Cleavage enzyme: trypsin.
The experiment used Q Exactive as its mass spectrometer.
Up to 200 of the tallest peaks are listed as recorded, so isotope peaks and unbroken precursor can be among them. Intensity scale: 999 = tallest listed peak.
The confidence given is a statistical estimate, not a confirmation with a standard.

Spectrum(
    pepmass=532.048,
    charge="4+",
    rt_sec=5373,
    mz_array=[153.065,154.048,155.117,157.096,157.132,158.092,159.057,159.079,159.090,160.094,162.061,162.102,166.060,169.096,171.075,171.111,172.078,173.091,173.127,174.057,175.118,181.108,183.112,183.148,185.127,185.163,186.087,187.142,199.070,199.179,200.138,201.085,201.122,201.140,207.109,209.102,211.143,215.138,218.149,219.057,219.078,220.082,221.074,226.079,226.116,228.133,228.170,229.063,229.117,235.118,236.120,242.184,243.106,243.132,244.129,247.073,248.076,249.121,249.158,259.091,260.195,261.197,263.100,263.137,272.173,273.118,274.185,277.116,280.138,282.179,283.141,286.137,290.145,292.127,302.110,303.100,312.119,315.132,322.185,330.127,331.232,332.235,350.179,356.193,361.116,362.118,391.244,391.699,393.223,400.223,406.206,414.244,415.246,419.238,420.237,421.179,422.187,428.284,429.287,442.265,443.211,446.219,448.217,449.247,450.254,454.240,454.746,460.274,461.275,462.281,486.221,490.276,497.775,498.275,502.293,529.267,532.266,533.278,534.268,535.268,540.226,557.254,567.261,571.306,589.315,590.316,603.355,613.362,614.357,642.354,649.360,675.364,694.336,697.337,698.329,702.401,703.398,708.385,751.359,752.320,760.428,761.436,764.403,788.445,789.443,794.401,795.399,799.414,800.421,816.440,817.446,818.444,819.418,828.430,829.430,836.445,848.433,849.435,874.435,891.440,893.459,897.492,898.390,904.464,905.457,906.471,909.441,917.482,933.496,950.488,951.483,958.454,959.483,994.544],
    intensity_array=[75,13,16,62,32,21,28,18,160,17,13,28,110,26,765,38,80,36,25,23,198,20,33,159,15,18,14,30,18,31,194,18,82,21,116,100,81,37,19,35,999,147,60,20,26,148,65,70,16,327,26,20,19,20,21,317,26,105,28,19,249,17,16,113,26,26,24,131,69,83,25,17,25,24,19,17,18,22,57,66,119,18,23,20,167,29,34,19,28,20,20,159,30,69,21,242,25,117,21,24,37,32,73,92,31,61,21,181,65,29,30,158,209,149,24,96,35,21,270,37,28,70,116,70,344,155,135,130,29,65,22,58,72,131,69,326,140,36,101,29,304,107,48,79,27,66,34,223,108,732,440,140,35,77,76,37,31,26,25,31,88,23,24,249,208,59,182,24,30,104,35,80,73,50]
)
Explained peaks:
imm W	159.090
imm W+i	160.094
b(2)-NH3	211.143
b(2)	228.170
y(2)-H2O	242.184
y(2)	260.195
y(2)+i	261.197
y(3)	331.232
y(3)+i	332.235
y(4)	428.284
y(4)+i	429.287
y(8)²⁺	449.247
y(9)²⁺	497.775
y(9)²⁺+i	498.275
y(6)	613.362
y(7)	760.428
y(7)+i	761.436
y(8)	897.492
b(17)²⁺	933.496
y(9)	994.544
Peptide: VKPIAHAIWDPHFGQPAIK
Conf.: 90%
Modifications: none; Intensity explained: 13%; Bond coverage: 8 of 18; Measured neutral mass: 2124.163 Da